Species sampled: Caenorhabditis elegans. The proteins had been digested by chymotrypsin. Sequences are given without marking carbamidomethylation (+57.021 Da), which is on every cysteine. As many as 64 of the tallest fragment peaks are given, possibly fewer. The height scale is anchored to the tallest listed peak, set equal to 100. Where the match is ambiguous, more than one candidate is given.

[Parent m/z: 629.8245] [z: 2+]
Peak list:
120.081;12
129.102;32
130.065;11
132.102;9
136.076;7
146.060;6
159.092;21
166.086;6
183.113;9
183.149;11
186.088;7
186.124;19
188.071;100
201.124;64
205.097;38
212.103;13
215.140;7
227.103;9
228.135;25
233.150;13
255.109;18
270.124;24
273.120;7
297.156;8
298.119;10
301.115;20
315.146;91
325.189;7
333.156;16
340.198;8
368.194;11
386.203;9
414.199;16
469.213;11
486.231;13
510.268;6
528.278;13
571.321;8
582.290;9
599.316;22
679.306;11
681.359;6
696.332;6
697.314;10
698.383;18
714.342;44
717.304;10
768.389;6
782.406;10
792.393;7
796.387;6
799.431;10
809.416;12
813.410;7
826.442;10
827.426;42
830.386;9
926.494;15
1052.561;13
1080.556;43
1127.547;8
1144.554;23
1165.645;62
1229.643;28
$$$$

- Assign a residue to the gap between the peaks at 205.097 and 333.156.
  The spacing of 128.059 matches glutamine (Q), whose residue mass is 128.059.

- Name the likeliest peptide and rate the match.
  #1 DLGKNGEIVQW - firm

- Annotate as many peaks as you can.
  * 205.097 = y1
* 333.156 = y2
* 528.278 = b5
* 714.342 = b7
* 827.426 = b8
* 926.494 = b9
* 315.146 = y2-H2O
* 510.268 = b5-H2O
* 696.332 = b7-H2O
* 697.314 = b7-NH3
* 809.416 = b8-H2O
* 201.124 = a2
* 799.431 = a8
* 301.115 = int NGE
* 414.199 = int NGEI
* 159.092 = imm(W)

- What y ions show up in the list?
  y1 and y2.

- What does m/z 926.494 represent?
  Ion: b9. m/z: 926.494. Corresponds to the first 9 residues (DLGKNGEIV), charge 1+.

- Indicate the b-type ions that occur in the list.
  b5, b7, b8 and b9.